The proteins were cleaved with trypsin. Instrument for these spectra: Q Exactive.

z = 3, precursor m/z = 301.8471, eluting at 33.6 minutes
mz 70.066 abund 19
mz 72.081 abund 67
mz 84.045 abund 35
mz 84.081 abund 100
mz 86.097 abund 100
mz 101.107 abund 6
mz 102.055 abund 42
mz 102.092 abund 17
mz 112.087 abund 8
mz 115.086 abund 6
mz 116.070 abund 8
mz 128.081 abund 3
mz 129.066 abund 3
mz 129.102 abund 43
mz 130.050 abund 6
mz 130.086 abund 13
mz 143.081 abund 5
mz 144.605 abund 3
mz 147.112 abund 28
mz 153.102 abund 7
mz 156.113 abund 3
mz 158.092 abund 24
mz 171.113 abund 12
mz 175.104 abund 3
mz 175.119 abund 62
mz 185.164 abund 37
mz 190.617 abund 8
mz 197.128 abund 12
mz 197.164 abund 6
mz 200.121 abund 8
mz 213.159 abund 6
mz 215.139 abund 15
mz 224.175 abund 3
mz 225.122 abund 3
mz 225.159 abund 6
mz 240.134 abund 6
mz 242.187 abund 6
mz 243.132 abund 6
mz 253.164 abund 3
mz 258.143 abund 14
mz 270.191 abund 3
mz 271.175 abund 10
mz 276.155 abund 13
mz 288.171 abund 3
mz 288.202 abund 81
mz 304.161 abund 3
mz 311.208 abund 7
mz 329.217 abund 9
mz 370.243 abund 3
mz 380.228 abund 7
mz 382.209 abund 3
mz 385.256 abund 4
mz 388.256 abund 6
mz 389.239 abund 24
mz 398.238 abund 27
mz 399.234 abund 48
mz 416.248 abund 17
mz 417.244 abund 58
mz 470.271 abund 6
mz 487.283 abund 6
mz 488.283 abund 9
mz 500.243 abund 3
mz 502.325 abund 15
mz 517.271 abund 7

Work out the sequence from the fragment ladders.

The neutral mass of the precursor (m/z 301.8471, 3+) is 902.519 Da.

y series read C-terminus first; origin at water plus a proton (19.018):
y1 175.119: +156.101 = R
y2 288.202: +113.083 = L/I
y3 417.244: +129.042 = E
y4 488.283: +71.039 = A
Beyond the last y ion, up to the whole peptide (MH+): 415.24 = an unread stretch

Here is the b series, read from the N-terminus and starting from a proton (1.007):
b2 242.187: +241.180 = a gap that could be K + L/I
b3 329.217: +87.030 = S
b4 416.248: +87.031 = S
b5 487.283: +71.035 = A
Last b -> MH+ - H2O (whole peptide): 398.23 = an unread stretch

That gives [gap 241.180]SSAELR; these steps do not settle the rest. Leu and Ile weigh the same, so both are written L.

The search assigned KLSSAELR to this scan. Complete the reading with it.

Gap 241.180 -> KL (241.179)
Total: 902.519 Da calculated, 902.519 Da from the precursor.

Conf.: secure, 99%
Peaks accounted for: 175.119 y1, 288.202 y2, 144.605 y2++, 417.244 y3, 488.283 y4, 242.187 b2, 329.217 b3, 416.248 b4, 487.283 b5, 158.092 y1-NH3, 270.191 y2-H2O, 271.175 y2-NH3, 399.234 y3-H2O, 200.121 y3-H2O++, 470.271 y4-H2O, 224.175 b2-H2O, 225.159 b2-NH3, 311.208 b3-H2O, 398.238 b4-H2O, 101.107 a1, 388.256 a4, 215.139 internal EL-CO, 225.122 internal EL-H2O, 243.132 internal EL, 84.045 Imm-E-H2O, 84.081 Imm-K-NH3, 86.097 Imm-L/I, 102.055 Imm-E, 112.087 Imm-R-NH3